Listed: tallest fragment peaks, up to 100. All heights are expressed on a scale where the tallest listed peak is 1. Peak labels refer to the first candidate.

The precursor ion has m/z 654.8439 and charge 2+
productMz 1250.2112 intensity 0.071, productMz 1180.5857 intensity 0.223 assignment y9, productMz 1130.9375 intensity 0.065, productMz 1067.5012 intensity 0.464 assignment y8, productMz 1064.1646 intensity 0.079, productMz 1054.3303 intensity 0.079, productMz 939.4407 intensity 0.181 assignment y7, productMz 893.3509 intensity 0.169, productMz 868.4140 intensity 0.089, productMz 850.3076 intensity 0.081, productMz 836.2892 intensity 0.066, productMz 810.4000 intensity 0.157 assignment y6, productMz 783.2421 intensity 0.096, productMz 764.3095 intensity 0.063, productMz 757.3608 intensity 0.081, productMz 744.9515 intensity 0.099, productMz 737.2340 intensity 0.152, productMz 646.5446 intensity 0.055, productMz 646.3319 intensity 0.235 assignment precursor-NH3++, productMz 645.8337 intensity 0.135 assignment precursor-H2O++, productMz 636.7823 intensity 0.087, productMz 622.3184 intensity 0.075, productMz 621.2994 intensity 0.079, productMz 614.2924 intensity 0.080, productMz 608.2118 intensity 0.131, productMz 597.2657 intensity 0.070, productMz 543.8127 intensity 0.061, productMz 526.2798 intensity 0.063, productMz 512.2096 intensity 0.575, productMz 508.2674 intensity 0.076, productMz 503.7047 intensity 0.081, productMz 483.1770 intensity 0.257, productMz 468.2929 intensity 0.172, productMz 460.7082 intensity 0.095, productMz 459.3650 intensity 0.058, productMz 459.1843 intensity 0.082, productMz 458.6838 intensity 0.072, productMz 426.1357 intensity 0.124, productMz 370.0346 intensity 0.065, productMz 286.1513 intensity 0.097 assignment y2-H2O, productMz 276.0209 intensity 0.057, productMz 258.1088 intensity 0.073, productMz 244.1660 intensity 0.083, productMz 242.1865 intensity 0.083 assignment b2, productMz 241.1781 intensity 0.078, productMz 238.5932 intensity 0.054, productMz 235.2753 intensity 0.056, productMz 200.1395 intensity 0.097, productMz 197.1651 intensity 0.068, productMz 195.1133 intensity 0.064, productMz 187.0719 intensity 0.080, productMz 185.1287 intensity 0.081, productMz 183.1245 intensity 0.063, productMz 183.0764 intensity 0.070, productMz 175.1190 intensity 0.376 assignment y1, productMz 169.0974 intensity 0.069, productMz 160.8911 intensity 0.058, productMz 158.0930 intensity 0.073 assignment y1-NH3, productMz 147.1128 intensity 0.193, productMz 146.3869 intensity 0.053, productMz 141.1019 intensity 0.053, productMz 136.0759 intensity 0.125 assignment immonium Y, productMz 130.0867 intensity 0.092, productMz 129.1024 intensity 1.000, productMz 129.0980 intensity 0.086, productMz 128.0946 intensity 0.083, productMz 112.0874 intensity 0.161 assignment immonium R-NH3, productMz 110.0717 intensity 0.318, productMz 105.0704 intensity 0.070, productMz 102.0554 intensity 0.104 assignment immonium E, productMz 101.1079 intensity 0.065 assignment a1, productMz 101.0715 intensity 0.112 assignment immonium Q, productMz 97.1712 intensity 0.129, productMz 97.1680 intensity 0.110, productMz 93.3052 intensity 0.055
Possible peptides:
* KLQETLEYER (prob. 99%)
PTMs: none
Monoisotopic mass: 1307.6721 Da
Error: +0.9 ppm
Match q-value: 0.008
Protein: CTTNBP2 N-terminal-like protein (Naus, Q8SX68)
Taxon: Drosophila melanogaster

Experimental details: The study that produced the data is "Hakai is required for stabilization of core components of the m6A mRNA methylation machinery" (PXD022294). The sample comes from Drosophila melanogaster. Cleaved with trypsin. MS instrument: Q Exactive Plus | fragmentation: HCD.